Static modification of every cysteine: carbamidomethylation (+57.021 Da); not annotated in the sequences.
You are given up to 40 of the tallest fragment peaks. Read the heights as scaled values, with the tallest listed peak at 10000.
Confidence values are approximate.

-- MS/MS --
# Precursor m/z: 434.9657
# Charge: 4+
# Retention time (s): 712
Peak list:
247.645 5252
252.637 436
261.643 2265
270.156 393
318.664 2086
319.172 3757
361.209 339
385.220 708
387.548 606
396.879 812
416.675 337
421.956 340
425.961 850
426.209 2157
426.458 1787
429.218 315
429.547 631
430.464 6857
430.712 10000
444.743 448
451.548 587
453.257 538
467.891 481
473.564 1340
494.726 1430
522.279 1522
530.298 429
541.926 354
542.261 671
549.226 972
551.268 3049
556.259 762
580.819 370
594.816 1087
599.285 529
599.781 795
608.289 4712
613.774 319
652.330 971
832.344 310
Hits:
  LRDHNIRPGEDDGSR (99%)
Molecular formula: C69H113N27O26
Calculated mass: 1735.8350 Da
Precursor error: -0.8 ppm
Backbone bonds with an ion: 10 of 14
Marked peaks: 319.172 y3, 549.226 y5, 832.344 y8, 416.675 y8 2+, 494.726 y9 2+, 551.268 y10 2+, 608.289 y11 2+, 451.548 y12 3+, 541.926 y14 3+, 385.220 b3, 522.279 b4, 261.643 b4 2+, 318.664 b5 2+, 453.257 b7 2+, 530.298 b9 2+, 594.816 b10 2+, 396.879 b10 3+, 652.330 b11 2+, 473.564 b12 3+, 542.261 y10-H2O 2+, 599.285 y11-H2O 2+, 599.781 y11-NH3 2+, 252.637 b4-H2O 2+, 444.743 b7-NH3 2+, 430.464 p-H2O 4+, 430.712 p-NH3 4+

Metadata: Sample details: run type: standard. Fragmentation used: HCD. Source: synthetic peptides.